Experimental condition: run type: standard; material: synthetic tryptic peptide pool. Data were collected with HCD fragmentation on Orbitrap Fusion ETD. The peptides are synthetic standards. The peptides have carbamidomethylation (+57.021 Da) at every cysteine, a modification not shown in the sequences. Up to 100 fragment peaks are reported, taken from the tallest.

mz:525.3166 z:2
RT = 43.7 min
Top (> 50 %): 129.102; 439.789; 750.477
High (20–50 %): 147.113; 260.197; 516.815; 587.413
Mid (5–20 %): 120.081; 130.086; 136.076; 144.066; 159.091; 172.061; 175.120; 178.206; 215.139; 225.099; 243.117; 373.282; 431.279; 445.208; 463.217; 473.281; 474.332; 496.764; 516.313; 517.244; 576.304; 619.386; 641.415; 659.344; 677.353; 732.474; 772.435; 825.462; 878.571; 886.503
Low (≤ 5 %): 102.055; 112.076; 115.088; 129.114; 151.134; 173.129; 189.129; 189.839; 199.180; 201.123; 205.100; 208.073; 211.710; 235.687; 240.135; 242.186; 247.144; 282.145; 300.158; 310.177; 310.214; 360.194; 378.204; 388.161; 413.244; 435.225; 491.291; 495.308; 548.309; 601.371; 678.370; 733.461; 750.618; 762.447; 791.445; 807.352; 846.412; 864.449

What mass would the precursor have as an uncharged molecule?
Using (m/z − 1.00728) × 2, the mass is 1048.619 Da.

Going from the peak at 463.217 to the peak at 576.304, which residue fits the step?
The spacing of 113.087 matches leucine or isoleucine (L/I), whose residue mass is 113.084.

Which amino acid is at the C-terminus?
K (lysine).

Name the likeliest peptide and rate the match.
[+42.0106]-EKYLTILK
Match probability: 90%

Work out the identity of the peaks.
102.055: immonium E
129.102: y1-H2O
130.086: y1-NH3
136.076: immonium Y
144.066: a1
147.113: y1
172.061: b1
215.139: LT internal
242.186: y2-H2O
260.197: y2
282.145: b2-H2O
300.158: b2
360.194: YLT-H2O internal
373.282: y3
378.204: YLT internal
431.279: y7-NH3 2+
435.225: a3
439.789: y7 2+
445.208: b3-H2O
463.217: b3
474.332: y4
516.313: precursor-H2O 2+
548.309: a4
576.304: b4
587.413: y5
659.344: b5-H2O
677.353: b5
750.477: y6
878.571: y7